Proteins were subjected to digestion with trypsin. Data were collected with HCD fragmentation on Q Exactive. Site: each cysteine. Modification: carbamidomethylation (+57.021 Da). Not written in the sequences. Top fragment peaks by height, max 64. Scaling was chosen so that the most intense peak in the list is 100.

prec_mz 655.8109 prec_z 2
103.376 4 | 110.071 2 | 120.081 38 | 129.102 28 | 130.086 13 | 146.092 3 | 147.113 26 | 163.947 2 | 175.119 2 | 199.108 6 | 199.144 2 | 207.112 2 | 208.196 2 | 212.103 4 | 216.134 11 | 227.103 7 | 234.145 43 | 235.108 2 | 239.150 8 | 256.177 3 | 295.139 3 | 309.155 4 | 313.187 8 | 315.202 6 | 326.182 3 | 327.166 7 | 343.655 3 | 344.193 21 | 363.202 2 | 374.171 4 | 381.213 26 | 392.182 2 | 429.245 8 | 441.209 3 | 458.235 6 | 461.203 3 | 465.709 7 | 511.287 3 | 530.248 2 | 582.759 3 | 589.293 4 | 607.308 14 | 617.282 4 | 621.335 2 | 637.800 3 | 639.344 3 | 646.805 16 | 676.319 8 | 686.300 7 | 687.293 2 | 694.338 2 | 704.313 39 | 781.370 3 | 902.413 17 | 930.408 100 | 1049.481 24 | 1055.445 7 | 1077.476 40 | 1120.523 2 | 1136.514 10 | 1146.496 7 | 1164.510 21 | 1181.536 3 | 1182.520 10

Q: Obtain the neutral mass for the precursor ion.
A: 1309.607 Da = 2 × (m/z − 1.00728).

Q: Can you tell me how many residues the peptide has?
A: It contains 11 residues.

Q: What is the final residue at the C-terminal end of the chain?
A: That is lysine (K).

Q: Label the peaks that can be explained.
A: Imm-F at 120.081; y1-18 at 129.102; y1-17 at 130.086; y1 at 147.113; int. PE-28 at 199.108; int. FS-28 at 207.112; y2-18 at 216.134; int. PE at 227.103; y2 at 234.145; int. FS at 235.108; b2-17 at 239.150; b2 at 256.177; b6-18^2+ at 343.655; y3-18 at 363.202; int. PEF at 374.171; y3 at 381.213; b7-18^2+ at 392.182; int. SPEF at 461.203; b8^2+ at 465.709; b4 at 530.248; b10^2+ at 582.759; y5-18 at 589.293; y5 at 607.308; b5 at 617.282; parent-18^2+ at 646.805; a6 at 676.319; b6-18 at 686.300; b6-17 at 687.293; y6 at 694.338; b6 at 704.313; y7 at 781.370; a8 at 902.413; b8 at 930.408; a9 at 1049.481; y9 at 1055.445; b9 at 1077.476; a10 at 1136.514; b10-18 at 1146.496; b10 at 1164.510

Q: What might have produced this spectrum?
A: VRNCSSPEFSK (confident)

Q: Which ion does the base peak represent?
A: mz=930.408; ion=b8; description=the first 8 residues (VRNCSSPE), charge 1+

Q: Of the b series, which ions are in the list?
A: b2, b4, b5, b6, b8, b9 and b10.